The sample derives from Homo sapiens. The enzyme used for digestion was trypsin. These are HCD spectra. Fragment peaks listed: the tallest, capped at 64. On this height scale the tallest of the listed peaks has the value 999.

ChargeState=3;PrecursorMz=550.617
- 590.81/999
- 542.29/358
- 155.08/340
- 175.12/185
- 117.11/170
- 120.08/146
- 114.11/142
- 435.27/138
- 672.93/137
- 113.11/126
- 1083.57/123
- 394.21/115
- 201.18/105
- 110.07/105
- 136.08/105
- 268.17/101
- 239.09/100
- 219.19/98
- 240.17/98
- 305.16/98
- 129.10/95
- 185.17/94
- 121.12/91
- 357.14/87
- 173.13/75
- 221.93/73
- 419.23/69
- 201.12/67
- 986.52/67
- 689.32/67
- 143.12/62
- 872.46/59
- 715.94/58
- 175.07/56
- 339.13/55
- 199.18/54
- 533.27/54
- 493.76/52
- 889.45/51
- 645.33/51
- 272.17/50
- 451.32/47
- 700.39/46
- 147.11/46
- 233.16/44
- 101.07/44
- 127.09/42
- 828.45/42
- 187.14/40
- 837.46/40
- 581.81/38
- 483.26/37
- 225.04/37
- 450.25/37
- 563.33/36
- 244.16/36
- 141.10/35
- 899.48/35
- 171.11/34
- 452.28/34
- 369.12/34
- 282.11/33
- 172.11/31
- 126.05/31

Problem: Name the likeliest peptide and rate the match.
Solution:
1) DSPGIPPSAGAHQLFR	99%

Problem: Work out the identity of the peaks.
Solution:
590.81,y(11)^2+
542.29,y(10)^2+
155.08,internal PG
175.12,y(1)
120.08,F immonium
435.27,y(3)
1083.57,y(10)
110.07,H immonium
268.17,internal PGI
305.16,y(2)-NH3
357.14,b(4)
986.52,y(9)
143.12,internal GI-CO
175.07,a(2)
339.13,b(4)-H2O
493.76,y(9)^2+
700.39,y(5)
101.07,Q immonium
127.09,internal PG-CO
828.45,y(7)
581.81,y(11)-H2O^2+
483.26,y(14)^3+
450.25,y(8)^2+
563.33,y(4)
899.48,y(8)
171.11,internal GI
282.11,b(3)-H2O